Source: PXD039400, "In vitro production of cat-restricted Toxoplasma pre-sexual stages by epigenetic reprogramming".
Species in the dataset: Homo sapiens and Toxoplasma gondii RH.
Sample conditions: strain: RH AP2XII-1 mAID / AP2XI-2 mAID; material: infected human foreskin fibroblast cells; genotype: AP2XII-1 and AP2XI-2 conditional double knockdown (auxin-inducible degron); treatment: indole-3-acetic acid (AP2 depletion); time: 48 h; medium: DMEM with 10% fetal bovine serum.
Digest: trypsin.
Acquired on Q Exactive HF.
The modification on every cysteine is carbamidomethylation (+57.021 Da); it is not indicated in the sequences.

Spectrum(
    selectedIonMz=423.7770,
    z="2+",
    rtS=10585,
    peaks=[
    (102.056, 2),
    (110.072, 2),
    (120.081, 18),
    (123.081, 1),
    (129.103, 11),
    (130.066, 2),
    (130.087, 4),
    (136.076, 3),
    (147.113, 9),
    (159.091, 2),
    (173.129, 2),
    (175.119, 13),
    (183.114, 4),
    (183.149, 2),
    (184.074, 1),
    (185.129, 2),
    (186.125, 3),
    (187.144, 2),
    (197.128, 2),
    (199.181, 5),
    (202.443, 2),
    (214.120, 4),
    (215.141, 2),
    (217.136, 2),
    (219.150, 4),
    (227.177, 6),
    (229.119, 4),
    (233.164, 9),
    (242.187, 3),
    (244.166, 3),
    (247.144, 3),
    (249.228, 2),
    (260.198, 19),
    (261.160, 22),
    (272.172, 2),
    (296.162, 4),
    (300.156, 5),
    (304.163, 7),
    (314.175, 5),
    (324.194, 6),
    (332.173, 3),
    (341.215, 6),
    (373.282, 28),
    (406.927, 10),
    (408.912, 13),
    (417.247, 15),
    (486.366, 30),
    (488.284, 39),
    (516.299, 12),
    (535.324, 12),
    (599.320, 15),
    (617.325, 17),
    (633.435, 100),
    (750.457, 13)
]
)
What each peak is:
- y1 +K, 147.113
- y2 +L, 260.198
- y3 +L, 373.282
- y4 +L, 486.366
- y5 +F, 633.435
- b3 +GGV, 214.120
- y1-H2O, 129.103
- y1-NH3, 130.087
- y2-H2O, 242.187
- a3, 186.125
- internal-LL-CO, 199.181
- internal-VF-CO, 219.150
- internal-LL, 227.177
- internal-FL-CO, 233.164
- internal-VF, 247.144
- internal-FL, 261.160
- imm. F, 120.081
Call: GGVFLLLK
Reliability: very strong
Mass error: +2.3 ppm; Bond coverage: 5 of 7; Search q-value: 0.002; Residues the ladder does not order: G1-V3